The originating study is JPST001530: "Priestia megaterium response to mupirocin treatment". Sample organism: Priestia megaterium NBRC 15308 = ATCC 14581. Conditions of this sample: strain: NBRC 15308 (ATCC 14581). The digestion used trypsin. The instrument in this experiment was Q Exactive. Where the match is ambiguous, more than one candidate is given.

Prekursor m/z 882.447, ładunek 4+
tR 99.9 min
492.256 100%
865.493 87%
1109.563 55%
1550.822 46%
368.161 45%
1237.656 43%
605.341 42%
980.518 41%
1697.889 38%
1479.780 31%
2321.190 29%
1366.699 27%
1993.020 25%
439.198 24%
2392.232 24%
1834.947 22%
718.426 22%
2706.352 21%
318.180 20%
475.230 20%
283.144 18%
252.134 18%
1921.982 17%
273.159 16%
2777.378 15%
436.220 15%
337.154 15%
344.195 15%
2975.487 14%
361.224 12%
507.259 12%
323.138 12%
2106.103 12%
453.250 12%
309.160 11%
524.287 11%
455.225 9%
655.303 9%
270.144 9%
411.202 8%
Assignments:
- 492.256: y4+
- 605.341: y5+
- 718.426: y6+
- 865.493: y7+
- 980.518: y8+
- 1109.563: y9+
- 1237.656: y10+
- 1366.699: y11+
- 1479.780: y12+
- 1550.822: y13+
- 1697.889: y14+
- 1834.947: y15+
- 1921.982: y16+
- 1993.020: y17+
- 2106.103: y18+
- 2321.190: y20+
- 2392.232: y21+
- 2706.352: y24+
- 2777.378: y25+
- 2975.487: y27+
- 318.180: b3+
- 475.230: y4-NH3+
- 252.134: internal APT-H2O
- 270.144: internal APT
- 368.161: internal GFY
- 439.198: internal GFYA
- 455.225: internal PTAGQ
Ranking:
- LGFYAPTAGQEASQIASHFALEKEDFILPGYR | 0.99
Mods: none
Molecular formula: C163H240N40O48
Share of listed intensity explained: 84%
Bonds covered: 21 of 31
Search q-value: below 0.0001
Protein's organism: Priestia megaterium
Neutral mass: 3525.759 Da
Residues the ladder does not order: L1-F3, Y4-A5, P6-T7, G9-E11, S13-Q14, P29-R32